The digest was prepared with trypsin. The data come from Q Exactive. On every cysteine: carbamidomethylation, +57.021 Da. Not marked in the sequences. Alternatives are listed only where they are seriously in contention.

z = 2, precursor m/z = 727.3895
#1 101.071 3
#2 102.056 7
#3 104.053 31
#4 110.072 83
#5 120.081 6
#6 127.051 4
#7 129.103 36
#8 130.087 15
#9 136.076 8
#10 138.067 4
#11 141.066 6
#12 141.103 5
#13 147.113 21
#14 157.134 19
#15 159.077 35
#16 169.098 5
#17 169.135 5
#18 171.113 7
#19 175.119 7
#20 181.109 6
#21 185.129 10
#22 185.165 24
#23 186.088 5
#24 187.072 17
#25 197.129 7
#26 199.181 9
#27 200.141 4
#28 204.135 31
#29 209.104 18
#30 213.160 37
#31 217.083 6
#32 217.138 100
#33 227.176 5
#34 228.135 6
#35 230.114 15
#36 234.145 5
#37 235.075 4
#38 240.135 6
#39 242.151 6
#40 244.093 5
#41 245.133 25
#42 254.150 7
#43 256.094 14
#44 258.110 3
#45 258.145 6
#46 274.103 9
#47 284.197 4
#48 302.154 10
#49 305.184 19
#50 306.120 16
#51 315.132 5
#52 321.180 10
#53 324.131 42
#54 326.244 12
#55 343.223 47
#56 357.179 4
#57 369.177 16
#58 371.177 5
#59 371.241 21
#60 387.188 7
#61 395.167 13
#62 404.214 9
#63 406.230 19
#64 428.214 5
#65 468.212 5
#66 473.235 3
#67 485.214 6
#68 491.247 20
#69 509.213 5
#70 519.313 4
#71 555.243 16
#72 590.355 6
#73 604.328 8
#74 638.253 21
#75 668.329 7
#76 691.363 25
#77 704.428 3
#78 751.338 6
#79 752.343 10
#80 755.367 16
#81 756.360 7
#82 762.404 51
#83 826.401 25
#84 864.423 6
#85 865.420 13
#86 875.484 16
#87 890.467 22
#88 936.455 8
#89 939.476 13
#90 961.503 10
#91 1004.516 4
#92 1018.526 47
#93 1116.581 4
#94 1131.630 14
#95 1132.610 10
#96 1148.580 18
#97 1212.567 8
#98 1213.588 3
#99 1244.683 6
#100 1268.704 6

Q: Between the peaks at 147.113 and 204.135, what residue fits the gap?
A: Observed difference: 57.022. Matching residue: glycine (G). Residue mass: 57.021.

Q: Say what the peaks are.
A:
  147.113 y1
  204.135 y2
  305.184 y3
  406.230 y4
  519.313 y5
  590.355 y6
  187.072 b2
  324.131 b3
  395.167 b4
  509.213 b5
  638.253 b6
  751.338 b7
  864.423 b8
  129.103 y1-H2O
  130.087 y1-NH3
  306.120 b3-H2O
  159.077 a2
  315.132 int(ANE)
  357.179 int(NEI)
  428.214 int(ANEI)
  102.056 imm. E
  110.072 imm. H

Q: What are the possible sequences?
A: DAHANEILALTTGK
Certainty: 99%

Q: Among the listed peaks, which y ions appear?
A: y1, y2, y3, y4, y5 and y6.

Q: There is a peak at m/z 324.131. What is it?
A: m/z 324.131 is labelled b3, which refers to the first 3 residues (DAH), charge 1+.